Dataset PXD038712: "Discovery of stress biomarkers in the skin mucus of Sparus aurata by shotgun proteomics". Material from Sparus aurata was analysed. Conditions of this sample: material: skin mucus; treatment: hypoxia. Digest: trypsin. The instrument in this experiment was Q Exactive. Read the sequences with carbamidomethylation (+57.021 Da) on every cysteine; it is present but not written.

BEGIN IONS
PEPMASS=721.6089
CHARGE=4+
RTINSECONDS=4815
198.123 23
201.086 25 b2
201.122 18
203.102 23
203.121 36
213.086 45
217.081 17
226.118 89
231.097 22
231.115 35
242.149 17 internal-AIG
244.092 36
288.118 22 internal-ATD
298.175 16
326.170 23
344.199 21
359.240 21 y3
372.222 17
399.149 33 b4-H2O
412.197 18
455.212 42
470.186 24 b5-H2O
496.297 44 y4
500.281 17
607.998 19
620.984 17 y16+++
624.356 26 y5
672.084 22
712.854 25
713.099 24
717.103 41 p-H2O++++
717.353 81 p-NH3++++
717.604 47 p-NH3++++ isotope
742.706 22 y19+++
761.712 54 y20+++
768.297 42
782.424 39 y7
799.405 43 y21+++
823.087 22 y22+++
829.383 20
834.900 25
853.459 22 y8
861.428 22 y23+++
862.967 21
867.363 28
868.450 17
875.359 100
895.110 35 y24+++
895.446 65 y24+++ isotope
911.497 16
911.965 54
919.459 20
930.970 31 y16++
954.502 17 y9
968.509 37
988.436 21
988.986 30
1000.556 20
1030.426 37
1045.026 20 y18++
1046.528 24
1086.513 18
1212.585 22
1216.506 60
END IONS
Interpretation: EATDAIGHLDHQQREDITASAQHALR (99%)
Mods: none
Chemical formula: C119H191N41O43
Calculated mass: 2882.4019 Da
Precursor error: +1.6 ppm
Explained intensity: 40%
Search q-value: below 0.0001
Source protein: Interleukin enhancer binding factor 3b (ILF3, A0A671Y3T2)
Protein's organism: Sparus aurata